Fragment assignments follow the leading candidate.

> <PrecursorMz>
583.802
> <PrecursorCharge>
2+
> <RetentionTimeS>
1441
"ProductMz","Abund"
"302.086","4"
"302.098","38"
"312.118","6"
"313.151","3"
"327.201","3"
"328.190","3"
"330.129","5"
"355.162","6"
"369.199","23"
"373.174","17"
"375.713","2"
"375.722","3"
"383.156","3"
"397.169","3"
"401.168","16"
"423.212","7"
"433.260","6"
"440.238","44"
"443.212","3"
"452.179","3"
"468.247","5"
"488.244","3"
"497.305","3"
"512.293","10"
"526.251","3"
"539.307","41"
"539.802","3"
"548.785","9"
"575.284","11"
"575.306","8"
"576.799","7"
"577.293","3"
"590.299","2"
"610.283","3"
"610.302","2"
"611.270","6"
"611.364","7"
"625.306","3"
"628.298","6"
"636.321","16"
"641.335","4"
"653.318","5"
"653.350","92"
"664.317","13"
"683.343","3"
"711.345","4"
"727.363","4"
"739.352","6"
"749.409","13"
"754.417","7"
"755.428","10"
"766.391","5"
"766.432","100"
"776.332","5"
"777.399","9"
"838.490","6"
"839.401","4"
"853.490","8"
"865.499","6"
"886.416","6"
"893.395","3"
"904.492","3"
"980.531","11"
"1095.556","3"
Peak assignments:
ion	m/z
b3+	302.098
internal-VLN	327.201
internal-DVL	328.190
internal-DDV	330.129
y3+	369.199
a4+	373.174
b4-H2O+	383.156
b4+	401.168
y4-NH3+	423.212
y8++	433.260
y4+	440.238
internal-DDVL	443.212
y5+	539.307
prec-NH3++	575.284
b6-H2O+	610.283
b6-NH3+	611.270
b6+	628.298
y6-NH3+	636.321
y6+	653.350
b7+	727.363
y7-NH3+	749.409
y7+	766.432
y8+	865.499
y9+	980.531
y10+	1095.556
Possible identities:
- ADDVLNVAGHR (0.99)
Molecular formula: C48H79N17O17; Calculated mass: 1165.5840 Da; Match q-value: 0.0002; Measured neutral mass: 1165.589 Da; Residues whose order the peaks leave open: G9-R11

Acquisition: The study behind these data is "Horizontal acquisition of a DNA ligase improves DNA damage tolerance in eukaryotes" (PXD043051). This sample is of Adineta vaga origin. The sample was digested using trypsin. Instrument: timsTOF Pro.